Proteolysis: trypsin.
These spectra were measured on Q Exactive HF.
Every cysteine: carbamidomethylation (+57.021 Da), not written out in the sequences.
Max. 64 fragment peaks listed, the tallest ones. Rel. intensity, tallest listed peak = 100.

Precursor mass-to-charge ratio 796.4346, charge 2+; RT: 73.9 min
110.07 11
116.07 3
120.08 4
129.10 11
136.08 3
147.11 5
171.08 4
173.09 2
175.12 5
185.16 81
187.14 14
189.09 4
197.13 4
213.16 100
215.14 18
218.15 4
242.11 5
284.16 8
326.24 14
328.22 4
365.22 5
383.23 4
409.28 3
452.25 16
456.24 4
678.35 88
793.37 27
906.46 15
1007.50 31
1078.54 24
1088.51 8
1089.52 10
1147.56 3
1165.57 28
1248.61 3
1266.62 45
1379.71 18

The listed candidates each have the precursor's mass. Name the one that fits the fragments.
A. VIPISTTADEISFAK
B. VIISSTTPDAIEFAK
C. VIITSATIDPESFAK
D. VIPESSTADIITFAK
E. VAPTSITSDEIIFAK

C, VIITSATIDPESFAK. Matched b and y ions: 6 for A, 7 for B, 14 for C, 5 for D and 4 for E.

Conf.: 99%
Marked peaks: 120.08 -> Imm-F | 129.10 -> y1-H2O | 147.11 -> y1 | 171.08 -> int. TS-H2O | 173.09 -> int. AT | 185.16 -> a2 | 187.14 -> int. IT-CO | 189.09 -> int. TS | 197.13 -> int. IT-H2O | 213.16 -> b2 | 215.14 -> int. IT | 218.15 -> y2 | 326.24 -> b3 | 328.22 -> int. IIT | 365.22 -> y3 | 409.28 -> b4-H2O | 452.25 -> y4 | 678.35 -> y6 | 793.37 -> y7 | 906.46 -> y8 | 1007.50 -> y9 | 1078.54 -> y10 | 1147.56 -> y11-H2O | 1165.57 -> y11 | 1248.61 -> y12-H2O | 1266.62 -> y12 | 1379.71 -> y13